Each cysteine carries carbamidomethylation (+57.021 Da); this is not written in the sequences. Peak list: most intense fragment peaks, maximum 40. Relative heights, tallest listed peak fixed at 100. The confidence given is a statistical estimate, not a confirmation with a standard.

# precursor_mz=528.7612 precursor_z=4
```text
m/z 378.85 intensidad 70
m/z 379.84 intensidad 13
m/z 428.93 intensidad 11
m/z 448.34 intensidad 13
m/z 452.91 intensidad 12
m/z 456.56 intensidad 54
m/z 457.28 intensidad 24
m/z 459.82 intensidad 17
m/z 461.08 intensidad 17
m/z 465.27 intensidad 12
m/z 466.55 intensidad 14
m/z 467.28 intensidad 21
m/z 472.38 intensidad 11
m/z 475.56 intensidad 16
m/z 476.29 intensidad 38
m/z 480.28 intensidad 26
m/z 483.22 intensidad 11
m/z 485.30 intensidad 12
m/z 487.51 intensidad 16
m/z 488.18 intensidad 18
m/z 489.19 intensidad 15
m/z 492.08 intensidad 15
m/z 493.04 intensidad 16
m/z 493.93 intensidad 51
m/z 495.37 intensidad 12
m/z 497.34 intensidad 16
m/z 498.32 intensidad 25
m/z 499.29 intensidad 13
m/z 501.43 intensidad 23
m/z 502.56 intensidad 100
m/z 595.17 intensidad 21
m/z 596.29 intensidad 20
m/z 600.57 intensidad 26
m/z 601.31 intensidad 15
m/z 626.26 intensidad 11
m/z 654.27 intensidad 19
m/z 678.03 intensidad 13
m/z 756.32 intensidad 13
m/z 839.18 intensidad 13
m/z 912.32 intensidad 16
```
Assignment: ASALR[Label:13C(6)15N(4)]HEEQPAPGYDTHGR[Label:13C(6)15N(4)]
Confidence in the match: 0.70
Precursor neutral mass: 2111.016 Da
Peak assignments:
378.85  y3
480.28  y4
595.17  y5
912.32  y8
456.56  y8(2+)
452.91  b8(2+)
678.03  b13(2+)
492.08  y9(2+) or b5-NH3
379.84  y3 isotope

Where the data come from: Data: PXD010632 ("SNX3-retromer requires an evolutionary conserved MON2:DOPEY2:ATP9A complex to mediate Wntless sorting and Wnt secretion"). The sample was taken from Homo sapiens. Digestion enzyme: trypsin. Spectra from LTQ Orbitrap Velos, fragmentation method CID. Fragment tolerance: 0.5 m/z.